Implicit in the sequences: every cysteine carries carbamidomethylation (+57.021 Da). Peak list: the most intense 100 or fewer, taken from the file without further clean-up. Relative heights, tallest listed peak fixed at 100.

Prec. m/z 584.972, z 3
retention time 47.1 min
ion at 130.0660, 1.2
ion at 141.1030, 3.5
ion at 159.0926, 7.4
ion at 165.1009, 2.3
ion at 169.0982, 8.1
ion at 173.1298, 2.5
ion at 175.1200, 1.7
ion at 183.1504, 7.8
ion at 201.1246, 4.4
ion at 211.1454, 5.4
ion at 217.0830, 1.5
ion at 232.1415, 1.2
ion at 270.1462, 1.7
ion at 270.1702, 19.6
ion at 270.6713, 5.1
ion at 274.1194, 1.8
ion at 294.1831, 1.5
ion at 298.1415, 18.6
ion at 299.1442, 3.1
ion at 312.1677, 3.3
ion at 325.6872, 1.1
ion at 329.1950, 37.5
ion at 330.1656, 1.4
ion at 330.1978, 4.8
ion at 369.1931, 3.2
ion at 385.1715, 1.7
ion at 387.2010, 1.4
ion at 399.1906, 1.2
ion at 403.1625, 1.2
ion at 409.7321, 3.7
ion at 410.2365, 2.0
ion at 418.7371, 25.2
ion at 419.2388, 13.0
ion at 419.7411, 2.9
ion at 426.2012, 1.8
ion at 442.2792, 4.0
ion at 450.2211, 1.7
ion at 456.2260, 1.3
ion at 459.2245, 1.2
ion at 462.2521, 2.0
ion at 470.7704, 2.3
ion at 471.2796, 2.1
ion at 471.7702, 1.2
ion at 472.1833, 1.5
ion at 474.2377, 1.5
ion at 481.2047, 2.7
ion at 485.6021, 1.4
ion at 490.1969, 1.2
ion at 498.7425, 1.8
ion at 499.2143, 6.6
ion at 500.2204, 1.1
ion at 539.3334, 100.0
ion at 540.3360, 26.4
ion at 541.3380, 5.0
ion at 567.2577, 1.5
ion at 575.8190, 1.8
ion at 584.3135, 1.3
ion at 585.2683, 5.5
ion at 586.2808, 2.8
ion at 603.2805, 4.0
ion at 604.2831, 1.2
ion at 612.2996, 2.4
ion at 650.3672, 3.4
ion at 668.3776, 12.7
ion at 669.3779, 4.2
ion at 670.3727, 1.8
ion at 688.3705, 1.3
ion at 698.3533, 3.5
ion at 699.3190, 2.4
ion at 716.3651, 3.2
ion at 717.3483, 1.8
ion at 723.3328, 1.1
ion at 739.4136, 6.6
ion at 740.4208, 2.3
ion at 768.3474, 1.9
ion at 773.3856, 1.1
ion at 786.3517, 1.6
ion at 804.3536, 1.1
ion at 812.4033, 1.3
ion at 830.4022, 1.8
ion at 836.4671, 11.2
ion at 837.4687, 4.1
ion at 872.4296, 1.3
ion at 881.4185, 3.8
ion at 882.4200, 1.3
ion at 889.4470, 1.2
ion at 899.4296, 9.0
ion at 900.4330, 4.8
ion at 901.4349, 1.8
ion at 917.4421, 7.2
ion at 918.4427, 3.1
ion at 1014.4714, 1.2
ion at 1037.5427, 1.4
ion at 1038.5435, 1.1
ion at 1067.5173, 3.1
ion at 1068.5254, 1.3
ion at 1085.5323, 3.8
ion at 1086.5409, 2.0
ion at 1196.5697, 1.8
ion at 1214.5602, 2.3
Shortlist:
- LSWSQ(deam)LGGSPAEPIPGR [99%]
PTMs: deamidation on Q5
Chemical formula: C78H121N21O25
Intensity explained: 87%
Bonds covered: 15 of 16
Protein match: Basal cell adhesion molecule (BCAM, P50895)
Taxon: Homo sapiens
Observed mass: 1751.894 Da
Assignments:
internal PA-CO	141.1030
Imm-W	159.0926
y3^2	165.1009
internal PA	169.0982
a2	173.1298
y1	175.1200
internal PI-CO	183.1504
b2	201.1246
internal PI	211.1454
internal SQ(deam)	217.0830
y2	232.1415
y5^2	270.1702
y5^2 M+1	270.6713
internal SW	274.1194
internal PAE	298.1415
internal PAE M+1	299.1442
y3-NH3	312.1677
y6-H2O^2	325.6872
y3	329.1950
internal SQ(deam)L	330.1656
y3 M+1	330.1978
b3-H2O	369.1931
internal SPAE	385.1715
b3	387.2010
internal WSQ(deam)	403.1625
y8-H2O^2	409.7321
y8-H2O^2 M+1	410.2365
y8^2	418.7371
y8^2 M+1	419.2388
y8^2 M+2	419.7411
y4	442.2792
b4-H2O	456.2260
y9^2	462.2521
b4	474.2377
internal SWSQ(deam)	490.1969
y5	539.3334
y5 M+1	540.3360
y5 M+2	541.3380
y12^2	575.8190
b5	603.2805
b5 M+1	604.2831
y6-H2O	650.3672
y6	668.3776
y6 M+1	669.3779
a6	688.3705
b6-H2O	698.3533
b6	716.3651
y7	739.4136
y7 M+1	740.4208
b7	773.3856
b8-H2O	812.4033
b8	830.4022
y8	836.4671
y8 M+1	837.4687
a9	889.4470
b9-H2O	899.4296
b9-H2O M+1	900.4330
b9-H2O M+2	901.4349
b9	917.4421
b9 M+1	918.4427
y11	1037.5427
y11 M+1	1038.5435
b11-H2O	1067.5173
b11-H2O M+1	1068.5254
b11	1085.5323
b11 M+1	1086.5409
b12-H2O	1196.5697

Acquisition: Sample origin: Homo sapiens. Digestion enzyme: trypsin. The spectra were recorded with HCD fragmentation.